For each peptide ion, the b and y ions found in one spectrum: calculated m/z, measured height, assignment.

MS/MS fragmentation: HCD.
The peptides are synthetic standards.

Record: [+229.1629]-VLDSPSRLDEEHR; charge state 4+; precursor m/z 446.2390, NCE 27
m/z 156.593 | rel_int 4 | annotation y2 2+
m/z 175.119 | rel_int 9 | annotation y1
m/z 221.114 | rel_int 2 | annotation y3 2+
m/z 285.635 | rel_int 2 | annotation y4 2+
m/z 312.178 | rel_int 14 | annotation y2
m/z 329.239 | rel_int 25 | annotation b1
m/z 380.191 | rel_int 37 | annotation y9 3+
m/z 409.202 | rel_int 19 | annotation y10 3+
m/z 441.220 | rel_int 5 | annotation y3
m/z 442.323 | rel_int 27 | annotation b2
m/z 477.741 | rel_int 2 | annotation y7 2+
m/z 521.257 | rel_int 25 | annotation y8 2+
m/z 557.350 | rel_int 75 | annotation b3
m/z 569.784 | rel_int 100 | annotation y9 2+
m/z 606.843 | rel_int 10 | annotation b9 2+
m/z 613.300 | rel_int 25 | annotation y10 2+
m/z 644.382 | rel_int 14 | annotation b4
m/z 670.813 | rel_int 13 | annotation y11 2+
m/z 727.355 | rel_int 2 | annotation y12 2+
m/z 735.885 | rel_int 2 | annotation b11 2+

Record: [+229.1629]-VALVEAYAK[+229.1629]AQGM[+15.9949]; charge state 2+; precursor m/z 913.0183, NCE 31
m/z 166.053 | rel_int 3 | annotation y1
m/z 223.075 | rel_int 5 | annotation y2
m/z 329.239 | rel_int 100 | annotation b1
m/z 351.133 | rel_int 4 | annotation y3
m/z 400.276 | rel_int 87 | annotation b2
m/z 422.170 | rel_int 5 | annotation y4
m/z 513.360 | rel_int 94 | annotation b3
m/z 612.428 | rel_int 67 | annotation b4
m/z 702.437 | rel_int 50 | annotation b9 2+
m/z 737.955 | rel_int 41 | annotation b10 2+
m/z 741.471 | rel_int 45 | annotation b5
m/z 779.428 | rel_int 11 | annotation y5
m/z 801.985 | rel_int 47 | annotation b11 2+
m/z 812.508 | rel_int 31 | annotation b6
m/z 830.495 | rel_int 24 | annotation b12 2+
m/z 850.465 | rel_int 12 | annotation y6
m/z 975.571 | rel_int 15 | annotation b7
m/z 1013.529 | rel_int 7 | annotation y7
m/z 1046.608 | rel_int 9 | annotation b8
m/z 1084.566 | rel_int 8 | annotation y8
m/z 1213.608 | rel_int 7 | annotation y9
m/z 1312.677 | rel_int 5 | annotation y10
m/z 1403.866 | rel_int 2 | annotation b9
m/z 1425.761 | rel_int 2 | annotation y11
m/z 1496.798 | rel_int 3 | annotation y12

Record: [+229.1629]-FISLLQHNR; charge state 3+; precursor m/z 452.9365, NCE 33
m/z 175.119 | rel_int 15 | annotation y1
m/z 213.614 | rel_int 15 | annotation y3 2+
m/z 277.643 | rel_int 3 | annotation y4 2+
m/z 289.162 | rel_int 20 | annotation y2
m/z 334.185 | rel_int 8 | annotation y5 2+
m/z 377.239 | rel_int 22 | annotation b1
m/z 390.727 | rel_int 2 | annotation y6 2+
m/z 426.221 | rel_int 67 | annotation y3
m/z 434.243 | rel_int 1 | annotation y7 2+
m/z 490.323 | rel_int 34 | annotation b2
m/z 554.279 | rel_int 76 | annotation y4
m/z 577.355 | rel_int 100 | annotation b3
m/z 667.363 | rel_int 31 | annotation y5
m/z 690.439 | rel_int 63 | annotation b4
m/z 780.448 | rel_int 4 | annotation y6
m/z 803.523 | rel_int 14 | annotation b5
m/z 867.480 | rel_int 3 | annotation y7
m/z 931.581 | rel_int 4 | annotation b6

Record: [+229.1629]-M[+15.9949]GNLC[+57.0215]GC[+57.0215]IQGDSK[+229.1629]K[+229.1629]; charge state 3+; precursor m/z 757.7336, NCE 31
m/z 367.270 | rel_int 2 | annotation y2 2+
m/z 376.276 | rel_int 11 | annotation y1
m/z 377.206 | rel_int 7 | annotation b1
m/z 410.786 | rel_int 100 | annotation y3 2+
m/z 434.227 | rel_int 1 | annotation b2
m/z 468.300 | rel_int 5 | annotation y4 2+
m/z 496.811 | rel_int 13 | annotation y5 2+
m/z 548.270 | rel_int 3 | annotation b3
m/z 560.840 | rel_int 12 | annotation y6 2+
m/z 617.382 | rel_int 6 | annotation y7 2+
m/z 661.354 | rel_int 7 | annotation b4
m/z 697.397 | rel_int 25 | annotation y8 2+
m/z 725.908 | rel_int 15 | annotation y9 2+
m/z 733.534 | rel_int 2 | annotation y2
m/z 805.923 | rel_int 11 | annotation y10 2+
m/z 820.566 | rel_int 8 | annotation y3
m/z 821.385 | rel_int 4 | annotation b5
m/z 862.465 | rel_int 5 | annotation y11 2+
m/z 878.406 | rel_int 3 | annotation b6
m/z 919.487 | rel_int 4 | annotation y12 2+
m/z 935.593 | rel_int 3 | annotation y4
m/z 947.998 | rel_int 22 | annotation y13 2+
m/z 992.614 | rel_int 17 | annotation y5
m/z 1038.437 | rel_int 6 | annotation b7
m/z 1120.673 | rel_int 9 | annotation y6
m/z 1151.521 | rel_int 4 | annotation b8
m/z 1233.757 | rel_int 2 | annotation y7
m/z 1279.579 | rel_int 2 | annotation b9
m/z 1451.628 | rel_int 11 | annotation b11

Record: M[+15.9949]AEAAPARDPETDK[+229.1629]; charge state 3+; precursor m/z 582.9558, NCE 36
m/z 219.080 | rel_int 42 | annotation b2
m/z 348.122 | rel_int 28 | annotation b3
m/z 376.276 | rel_int 33 | annotation y1
m/z 419.159 | rel_int 8 | annotation b4
m/z 491.303 | rel_int 8 | annotation y2
m/z 580.809 | rel_int 6 | annotation y8 2+
m/z 592.350 | rel_int 13 | annotation y3
m/z 629.335 | rel_int 100 | annotation y9 2+
m/z 664.854 | rel_int 45 | annotation y10 2+
m/z 700.373 | rel_int 87 | annotation y11 2+
m/z 721.393 | rel_int 6 | annotation y4
m/z 764.894 | rel_int 54 | annotation y12 2+
m/z 800.412 | rel_int 21 | annotation y13 2+
m/z 818.446 | rel_int 32 | annotation y5
m/z 933.473 | rel_int 7 | annotation y6

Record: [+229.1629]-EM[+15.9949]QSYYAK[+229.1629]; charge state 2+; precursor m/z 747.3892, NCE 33
m/z 359.213 | rel_int 100 | annotation b1
m/z 376.276 | rel_int 87 | annotation y1
m/z 447.313 | rel_int 77 | annotation y2
m/z 506.248 | rel_int 20 | annotation b2
m/z 610.376 | rel_int 66 | annotation y3
m/z 634.307 | rel_int 18 | annotation b3
m/z 721.339 | rel_int 24 | annotation b4
m/z 773.440 | rel_int 47 | annotation y4
m/z 860.472 | rel_int 51 | annotation y5
m/z 884.402 | rel_int 18 | annotation b5
m/z 988.530 | rel_int 24 | annotation y6
m/z 1047.465 | rel_int 18 | annotation b6
m/z 1118.503 | rel_int 10 | annotation b7
m/z 1135.566 | rel_int 13 | annotation y7

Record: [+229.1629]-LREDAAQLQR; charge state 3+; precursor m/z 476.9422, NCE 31
m/z 175.119 | rel_int 21 | annotation y1
m/z 250.181 | rel_int 4 | annotation b2 2+
m/z 303.178 | rel_int 4 | annotation y2
m/z 314.703 | rel_int 4 | annotation b3 2+
m/z 372.216 | rel_int 100 | annotation b4 2+
m/z 407.735 | rel_int 4 | annotation b5 2+
m/z 416.262 | rel_int 12 | annotation y3
m/z 443.253 | rel_int 8 | annotation b6 2+
m/z 507.283 | rel_int 42 | annotation b7 2+
m/z 544.320 | rel_int 12 | annotation y4
m/z 563.825 | rel_int 21 | annotation b8 2+
m/z 615.357 | rel_int 12 | annotation y5
m/z 627.854 | rel_int 21 | annotation b9 2+
m/z 686.394 | rel_int 46 | annotation y6

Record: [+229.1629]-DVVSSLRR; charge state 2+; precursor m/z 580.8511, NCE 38
m/z 175.119 | rel_int 100 | annotation y1
m/z 345.197 | rel_int 22 | annotation b1
m/z 408.756 | rel_int 9 | annotation y7 2+
m/z 444.266 | rel_int 11 | annotation b2
m/z 493.795 | rel_int 18 | annotation b7 2+
m/z 543.334 | rel_int 11 | annotation b3
m/z 618.368 | rel_int 5 | annotation y5
m/z 630.366 | rel_int 7 | annotation b4
m/z 717.398 | rel_int 9 | annotation b5
m/z 816.505 | rel_int 7 | annotation y7
m/z 830.482 | rel_int 7 | annotation b6
m/z 986.583 | rel_int 27 | annotation b7

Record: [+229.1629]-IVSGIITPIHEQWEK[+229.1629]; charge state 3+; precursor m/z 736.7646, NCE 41
m/z 343.254 | rel_int 37 | annotation b1
m/z 376.276 | rel_int 49 | annotation y1
m/z 442.323 | rel_int 26 | annotation b2
m/z 505.318 | rel_int 36 | annotation y2
m/z 529.355 | rel_int 17 | annotation b3
m/z 543.282 | rel_int 10 | annotation y6 2+
m/z 586.376 | rel_int 81 | annotation b4
m/z 630.898 | rel_int 2 | annotation b10 2+
m/z 648.351 | rel_int 2 | annotation y8 2+
m/z 691.398 | rel_int 35 | annotation y3
m/z 695.419 | rel_int 2 | annotation b11 2+
m/z 699.460 | rel_int 100 | annotation b5
m/z 812.544 | rel_int 36 | annotation b6
m/z 819.456 | rel_int 22 | annotation y4
m/z 913.592 | rel_int 28 | annotation b7
m/z 948.499 | rel_int 20 | annotation y5
m/z 1010.645 | rel_int 1 | annotation b8
m/z 1085.558 | rel_int 9 | annotation y6
m/z 1123.729 | rel_int 7 | annotation b9
m/z 1198.642 | rel_int 1 | annotation y7
m/z 1295.695 | rel_int 3 | annotation y8

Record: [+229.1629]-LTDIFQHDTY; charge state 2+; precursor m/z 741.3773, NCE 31
m/z 182.081 | rel_int 2 | annotation y1
m/z 283.129 | rel_int 1 | annotation y2
m/z 343.254 | rel_int 6 | annotation b1
m/z 444.302 | rel_int 3 | annotation b2
m/z 535.215 | rel_int 24 | annotation y4
m/z 542.803 | rel_int 17 | annotation b7 2+
m/z 559.329 | rel_int 44 | annotation b3
m/z 600.317 | rel_int 100 | annotation b8 2+
m/z 650.840 | rel_int 30 | annotation b9 2+
m/z 663.273 | rel_int 3 | annotation y5
m/z 672.413 | rel_int 48 | annotation b4
m/z 810.342 | rel_int 2 | annotation y6
m/z 819.481 | rel_int 56 | annotation b5
m/z 923.426 | rel_int 3 | annotation y7
m/z 947.540 | rel_int 97 | annotation b6
m/z 1038.453 | rel_int 1 | annotation y8
m/z 1084.599 | rel_int 4 | annotation b7
m/z 1139.500 | rel_int 2 | annotation y9

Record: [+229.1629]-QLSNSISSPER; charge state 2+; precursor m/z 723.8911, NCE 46
m/z 175.119 | rel_int 91 | annotation y1
m/z 304.162 | rel_int 3 | annotation y2
m/z 358.229 | rel_int 100 | annotation b1
m/z 401.214 | rel_int 28 | annotation y3
m/z 471.313 | rel_int 33 | annotation b2
m/z 488.246 | rel_int 12 | annotation y4
m/z 558.345 | rel_int 24 | annotation b3
m/z 575.278 | rel_int 11 | annotation y5
m/z 672.388 | rel_int 41 | annotation b4
m/z 688.362 | rel_int 6 | annotation y6
m/z 759.420 | rel_int 37 | annotation b5
m/z 775.394 | rel_int 9 | annotation y7
m/z 872.504 | rel_int 4 | annotation b6
m/z 889.437 | rel_int 4 | annotation y8
m/z 959.536 | rel_int 4 | annotation b7
m/z 976.469 | rel_int 8 | annotation y9
m/z 1046.568 | rel_int 1 | annotation b8
m/z 1089.553 | rel_int 6 | annotation y10

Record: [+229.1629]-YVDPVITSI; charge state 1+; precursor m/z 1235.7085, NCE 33
m/z 393.234 | rel_int 20 | annotation b1
m/z 492.302 | rel_int 15 | annotation b2
m/z 607.329 | rel_int 100 | annotation b3
m/z 629.387 | rel_int 2 | annotation y6
m/z 704.382 | rel_int 8 | annotation b4
m/z 803.450 | rel_int 23 | annotation b5
m/z 916.534 | rel_int 13 | annotation b6
m/z 1017.582 | rel_int 5 | annotation b7
m/z 1104.614 | rel_int 2 | annotation b8

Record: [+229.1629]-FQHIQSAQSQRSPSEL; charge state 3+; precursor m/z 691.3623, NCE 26
m/z 132.102 | rel_int 10 | annotation y1
m/z 321.682 | rel_int 40 | annotation b3 2+
m/z 378.224 | rel_int 42 | annotation b4 2+
m/z 442.253 | rel_int 100 | annotation b5 2+
m/z 445.229 | rel_int 29 | annotation y4
m/z 485.769 | rel_int 40 | annotation b6 2+
m/z 505.297 | rel_int 10 | annotation b2
m/z 521.288 | rel_int 22 | annotation b7 2+
m/z 585.317 | rel_int 42 | annotation b8 2+
m/z 628.833 | rel_int 16 | annotation b9 2+
m/z 642.356 | rel_int 71 | annotation b3
m/z 715.865 | rel_int 19 | annotation y13 2+
m/z 755.440 | rel_int 22 | annotation b4
m/z 770.913 | rel_int 23 | annotation b11 2+
m/z 814.429 | rel_int 22 | annotation b12 2+
m/z 816.421 | rel_int 14 | annotation y7
m/z 903.453 | rel_int 38 | annotation y8
m/z 906.471 | rel_int 16 | annotation b14 2+
m/z 970.992 | rel_int 25 | annotation b15 2+
m/z 1031.512 | rel_int 18 | annotation y9
m/z 1189.581 | rel_int 41 | annotation y11
m/z 1317.639 | rel_int 18 | annotation y12